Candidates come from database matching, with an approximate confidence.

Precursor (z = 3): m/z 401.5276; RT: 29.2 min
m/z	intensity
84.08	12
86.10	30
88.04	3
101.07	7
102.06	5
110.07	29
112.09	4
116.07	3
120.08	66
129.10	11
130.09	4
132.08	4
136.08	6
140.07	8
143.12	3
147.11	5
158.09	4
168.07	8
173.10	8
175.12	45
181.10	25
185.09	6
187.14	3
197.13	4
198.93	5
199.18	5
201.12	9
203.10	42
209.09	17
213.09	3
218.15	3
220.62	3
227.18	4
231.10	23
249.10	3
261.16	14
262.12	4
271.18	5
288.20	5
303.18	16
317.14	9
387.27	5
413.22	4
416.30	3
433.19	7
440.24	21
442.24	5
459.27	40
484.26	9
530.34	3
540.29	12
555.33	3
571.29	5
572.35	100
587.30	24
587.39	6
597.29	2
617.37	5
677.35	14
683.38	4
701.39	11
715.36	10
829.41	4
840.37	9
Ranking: {"EPFNQFHQR": "99%"}
PTMs: none
Formula: C54H75N17O15
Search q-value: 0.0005
Species: Schistosoma mansoni
What each peak is:
175.12: y1
303.18: y2
440.24: y3
220.62: y3 2+
587.30: y4
715.36: y5
829.41: y6
158.09: y1-NH3
209.09: b2-H2O
102.06: a1
101.07: imm. Q
110.07: imm. H
112.09: imm. R-NH3
120.08: imm. F

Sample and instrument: In terms of species, the sample is from Schistosoma mansoni. Conditions of this sample: material: esophageal fragment; time: adult, 45 days after mouse infection. Cleavage enzyme: trypsin.